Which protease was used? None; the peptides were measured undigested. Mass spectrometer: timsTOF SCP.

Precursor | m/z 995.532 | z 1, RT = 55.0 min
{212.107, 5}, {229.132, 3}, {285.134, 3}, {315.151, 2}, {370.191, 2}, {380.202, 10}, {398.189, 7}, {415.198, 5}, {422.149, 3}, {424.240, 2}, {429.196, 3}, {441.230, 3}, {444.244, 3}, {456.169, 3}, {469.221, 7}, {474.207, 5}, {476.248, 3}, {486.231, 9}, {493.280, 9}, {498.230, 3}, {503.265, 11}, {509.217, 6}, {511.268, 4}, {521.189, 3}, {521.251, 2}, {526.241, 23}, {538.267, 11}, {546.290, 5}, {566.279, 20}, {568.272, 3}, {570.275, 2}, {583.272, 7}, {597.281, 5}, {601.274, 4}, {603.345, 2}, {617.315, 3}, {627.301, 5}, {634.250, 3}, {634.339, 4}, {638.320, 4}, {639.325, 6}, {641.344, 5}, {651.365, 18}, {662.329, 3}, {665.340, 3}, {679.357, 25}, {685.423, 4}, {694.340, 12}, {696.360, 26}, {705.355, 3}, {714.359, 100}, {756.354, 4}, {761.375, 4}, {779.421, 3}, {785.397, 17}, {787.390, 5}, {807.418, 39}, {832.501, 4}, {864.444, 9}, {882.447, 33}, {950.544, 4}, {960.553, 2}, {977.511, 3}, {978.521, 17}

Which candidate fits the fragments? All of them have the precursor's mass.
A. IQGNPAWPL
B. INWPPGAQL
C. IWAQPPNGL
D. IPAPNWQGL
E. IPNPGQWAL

D
Compare the matched b and y ions: 2 for A, 4 for B, 4 for C, 9 for D and 3 for E.

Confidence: 99%
Fragment assignments:
503.265,y_4
617.315,y_5 +N
714.359,y_6 +P
785.397,y_7 +A
882.447,y_8 +P
493.280,b_5
679.357,b_6 +W
807.418,b_7 +Q
864.444,b_8 +G
486.231,y_4-NH3
476.248,b_5-NH3
662.329,b_6-NH3
651.365,a_6
779.421,a_7
977.511,prec-H2O
978.521,prec-NH3
212.107,internal PN
315.151,internal WQ
398.189,internal PNW
429.196,internal NWQ
469.221,internal APNW
526.241,internal PNWQ
566.279,internal PAPNW
583.272,internal PNWQG
694.340,internal PAPNWQ